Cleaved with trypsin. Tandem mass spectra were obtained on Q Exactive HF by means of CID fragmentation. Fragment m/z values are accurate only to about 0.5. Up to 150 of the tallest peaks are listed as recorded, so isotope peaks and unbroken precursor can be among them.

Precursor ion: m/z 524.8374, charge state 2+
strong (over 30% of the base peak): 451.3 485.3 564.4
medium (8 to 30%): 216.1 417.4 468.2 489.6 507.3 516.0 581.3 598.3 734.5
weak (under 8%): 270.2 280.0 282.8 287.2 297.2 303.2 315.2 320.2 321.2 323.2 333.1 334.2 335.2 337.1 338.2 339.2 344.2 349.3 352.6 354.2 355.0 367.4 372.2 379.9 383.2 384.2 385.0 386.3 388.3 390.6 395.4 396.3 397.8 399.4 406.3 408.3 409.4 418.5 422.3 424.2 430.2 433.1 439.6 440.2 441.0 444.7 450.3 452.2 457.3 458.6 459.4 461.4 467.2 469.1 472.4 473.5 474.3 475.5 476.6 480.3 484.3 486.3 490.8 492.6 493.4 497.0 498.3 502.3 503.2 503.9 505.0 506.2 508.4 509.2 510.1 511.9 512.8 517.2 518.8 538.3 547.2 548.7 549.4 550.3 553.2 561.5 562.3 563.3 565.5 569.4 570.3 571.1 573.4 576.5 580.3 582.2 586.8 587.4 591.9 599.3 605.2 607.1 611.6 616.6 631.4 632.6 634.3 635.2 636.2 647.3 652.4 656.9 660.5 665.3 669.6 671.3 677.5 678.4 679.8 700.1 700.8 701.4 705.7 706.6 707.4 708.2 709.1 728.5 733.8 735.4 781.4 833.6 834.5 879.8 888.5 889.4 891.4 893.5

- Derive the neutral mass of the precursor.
  1047.660 Da, the result of (m/z minus 1.00728) times 2.

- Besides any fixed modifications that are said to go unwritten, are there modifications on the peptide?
  Modified: yes (a TMTpro tag on K7).

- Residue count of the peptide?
  7 residues in total.

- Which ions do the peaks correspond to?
  451.3	y1+
564.4	y2+
677.5	y3+
734.5	y4+
833.6	y5+
417.4	y5++
216.1	b2+
315.2	b3+
372.2	b4+
485.3	b5+
598.3	b6+
467.2	b5-H2O+
468.2	b5-NH3+
580.3	b6-H2O+
581.3	b6-NH3+
457.3	a5+
516.0	precursor-H2O++
452.2	y1+ isotope
469.1	b5-NH3+ isotope
486.3	b5+ isotope
565.5	y2+ isotope
582.2	b6-NH3+ isotope
599.3	b6+ isotope
678.4	y3+ isotope
735.4	y4+ isotope
834.5	y5+ isotope

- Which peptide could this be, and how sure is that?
  1. TNVGILK(+304.21): 0.99

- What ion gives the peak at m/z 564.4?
  The peak at m/z 564.4 belongs to y2+, i.e. the last 2 residues (LK), charge 1+.